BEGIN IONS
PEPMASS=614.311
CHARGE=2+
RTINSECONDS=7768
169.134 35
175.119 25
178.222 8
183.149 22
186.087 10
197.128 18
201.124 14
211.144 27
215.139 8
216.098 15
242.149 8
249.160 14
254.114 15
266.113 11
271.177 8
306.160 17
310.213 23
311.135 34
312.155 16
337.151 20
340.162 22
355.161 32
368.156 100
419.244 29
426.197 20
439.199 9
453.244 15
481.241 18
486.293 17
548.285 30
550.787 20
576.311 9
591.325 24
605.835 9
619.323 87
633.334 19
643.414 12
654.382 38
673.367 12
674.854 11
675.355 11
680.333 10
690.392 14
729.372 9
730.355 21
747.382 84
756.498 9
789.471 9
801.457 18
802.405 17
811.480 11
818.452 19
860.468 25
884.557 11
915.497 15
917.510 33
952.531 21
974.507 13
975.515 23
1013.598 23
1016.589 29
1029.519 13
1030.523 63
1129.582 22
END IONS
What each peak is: y1 +R = 175.119, y2 +M = 306.160, y3 +L = 419.244, y4 +E = 548.285, y5 +A = 619.323, y6 +Q = 747.382, y7 +L = 860.468, y9 +GG = 974.507, b3 +(-17.03)-QAA = 254.114, b4 +G = 311.135, b5 +G = 368.156, b6 +L = 481.241, b8 +QA = 680.333, y6-H2O = 729.372, y6-NH3 = 730.355, a5 = 340.162, a6 = 453.244, int AGG = 186.087
Possible identities:
  (-17.03)-QAAGGLQAELMR (prob. 99%)
Mods: cyclisation to pyroglutamate on the N-terminus | Calculated monoisotopic mass: 1226.6078 Da | Bond coverage: 9 of 11 | Protein: Nuclear mitotic apparatus protein 1 (Numa1, E9Q7G0) | Taxon: Mus musculus | Residues whose order the peaks leave open: Q1-A3

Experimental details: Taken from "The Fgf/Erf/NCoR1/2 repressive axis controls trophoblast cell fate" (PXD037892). Origin (species): Mus musculus. Sample details: strain: TSGFP trophoblast stem cell line; material: trophoblast stem cells; genotype: Tbl1x-3xFlag overexpression; treatment: PD0325901; dose: 3 µM; extract: anti-FLAG co-immunoprecipitation of nuclear extract, on-bead digest; method: Orbitrap Fusion Lumos. Enzyme used for proteolysis: trypsin. The experiment used HCD for fragmentation.